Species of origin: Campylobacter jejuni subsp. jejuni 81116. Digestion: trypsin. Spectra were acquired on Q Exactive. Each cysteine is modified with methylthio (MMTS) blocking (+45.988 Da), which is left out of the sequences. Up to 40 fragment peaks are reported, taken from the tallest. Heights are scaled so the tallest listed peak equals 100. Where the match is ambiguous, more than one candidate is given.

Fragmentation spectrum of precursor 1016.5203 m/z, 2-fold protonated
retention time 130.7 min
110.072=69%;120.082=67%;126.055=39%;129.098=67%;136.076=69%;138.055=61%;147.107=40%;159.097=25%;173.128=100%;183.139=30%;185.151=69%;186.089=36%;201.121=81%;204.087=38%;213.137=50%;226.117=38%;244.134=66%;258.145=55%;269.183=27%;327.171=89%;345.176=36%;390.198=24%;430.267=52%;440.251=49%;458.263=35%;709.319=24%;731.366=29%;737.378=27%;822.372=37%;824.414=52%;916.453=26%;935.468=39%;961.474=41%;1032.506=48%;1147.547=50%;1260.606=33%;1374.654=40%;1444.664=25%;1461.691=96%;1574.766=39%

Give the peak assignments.
- a2, 173.128
- y13, 1461.691
- b4-H2O, 327.171
- b2, 201.121
- imm(H), 110.072
- imm(F), 120.082
- y2-H2O, 258.145
- y7, 824.414
- a5, 430.267
- y10, 1147.547
- b5-H2O, 440.251
- y9, 1032.506
- y8, 961.474
- y12, 1374.654
- y14, 1574.766
- b4, 345.176
- b5, 458.263
- y11, 1260.606
- y13^2+, 731.366
- y6, 737.378
- y17^2+, 916.453
- y13-NH3, 1444.664
- y3, 390.198

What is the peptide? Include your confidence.
1) SLSGLLSNLDAHSSFLNEK 0.99

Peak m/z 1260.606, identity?
The m/z 1260.606 peak is y11, meaning the last 11 residues (LDAHSSFLNEK), charge 1+.